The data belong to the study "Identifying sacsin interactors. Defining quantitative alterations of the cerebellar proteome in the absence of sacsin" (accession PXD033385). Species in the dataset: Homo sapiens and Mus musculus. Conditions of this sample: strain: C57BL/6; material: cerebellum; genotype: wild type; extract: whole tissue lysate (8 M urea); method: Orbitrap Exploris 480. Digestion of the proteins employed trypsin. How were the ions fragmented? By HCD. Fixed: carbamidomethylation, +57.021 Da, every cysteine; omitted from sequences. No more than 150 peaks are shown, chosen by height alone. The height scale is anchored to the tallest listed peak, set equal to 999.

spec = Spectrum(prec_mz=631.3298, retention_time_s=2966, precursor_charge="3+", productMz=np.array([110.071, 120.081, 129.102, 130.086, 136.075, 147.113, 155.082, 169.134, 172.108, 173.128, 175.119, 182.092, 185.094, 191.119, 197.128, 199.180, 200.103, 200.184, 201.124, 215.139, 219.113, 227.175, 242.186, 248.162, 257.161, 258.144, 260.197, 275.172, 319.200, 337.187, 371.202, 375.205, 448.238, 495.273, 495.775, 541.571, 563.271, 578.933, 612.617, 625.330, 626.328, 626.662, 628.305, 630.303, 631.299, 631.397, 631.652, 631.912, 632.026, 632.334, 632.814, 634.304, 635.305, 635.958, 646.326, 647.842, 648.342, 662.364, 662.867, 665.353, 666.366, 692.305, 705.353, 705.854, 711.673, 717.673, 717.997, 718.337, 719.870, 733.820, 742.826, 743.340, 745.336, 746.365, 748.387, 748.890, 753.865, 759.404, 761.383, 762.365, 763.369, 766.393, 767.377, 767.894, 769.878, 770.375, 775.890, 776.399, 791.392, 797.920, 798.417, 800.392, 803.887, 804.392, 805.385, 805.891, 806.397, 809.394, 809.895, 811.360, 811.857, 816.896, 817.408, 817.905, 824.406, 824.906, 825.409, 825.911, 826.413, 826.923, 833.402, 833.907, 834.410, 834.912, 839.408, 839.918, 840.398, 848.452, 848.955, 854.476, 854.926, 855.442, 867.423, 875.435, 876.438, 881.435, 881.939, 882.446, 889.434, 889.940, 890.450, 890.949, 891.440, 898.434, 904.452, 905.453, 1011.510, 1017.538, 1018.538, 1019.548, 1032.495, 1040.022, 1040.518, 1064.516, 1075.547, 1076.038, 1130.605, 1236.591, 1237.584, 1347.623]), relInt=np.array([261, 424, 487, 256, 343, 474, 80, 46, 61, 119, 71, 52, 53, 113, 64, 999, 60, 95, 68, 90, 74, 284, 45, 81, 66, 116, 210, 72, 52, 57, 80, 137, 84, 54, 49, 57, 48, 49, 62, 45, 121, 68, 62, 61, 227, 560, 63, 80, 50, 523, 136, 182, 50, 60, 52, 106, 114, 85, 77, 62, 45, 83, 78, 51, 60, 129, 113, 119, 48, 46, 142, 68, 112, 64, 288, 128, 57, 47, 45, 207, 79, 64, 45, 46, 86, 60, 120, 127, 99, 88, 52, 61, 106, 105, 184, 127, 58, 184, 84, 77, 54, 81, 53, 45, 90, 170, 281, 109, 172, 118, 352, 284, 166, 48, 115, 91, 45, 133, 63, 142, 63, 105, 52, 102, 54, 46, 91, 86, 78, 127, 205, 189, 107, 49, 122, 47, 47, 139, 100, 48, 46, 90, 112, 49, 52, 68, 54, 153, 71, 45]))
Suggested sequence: LIDLRNEYLQADEATK - 0.99
Precursor error: -0.6 ppm; Taxon: Mus musculus; Measured neutral mass: 1890.968 Da
Fragment assignments:
y1-18 129.102
y1-17 130.086
immonium Y 136.075
y1 147.113
a2 199.180
a2 13C 200.184
b2 227.175
y2 248.162
y3 319.200
y4 448.238
y5 563.271
precursor-18^3 625.330
y6 634.304
y6 13C 635.305
b11^2 665.353
y7-17 745.336
y7 762.365
y7 13C 763.369
y13-17^2 767.377
y13^2 775.890
y14-18^2 824.406
y14-17^2 824.906
y14-17^2 13C 825.409
y14-17^2 13C2 825.911
y14-17^2 13C3 826.413
y14^2 833.402
y14^2 13C 833.907
y14^2 13C2 834.410
y14^2 13C3 834.912
b7 854.476
y8 875.435
y8 13C 876.438
y15-17^2 881.435
y15-17^2 13C 881.939
y15-17^2 13C2 882.446
y15^2 889.940
b8 1017.538
b8 13C 1018.538
b8 13C2 1019.548
b9 1130.605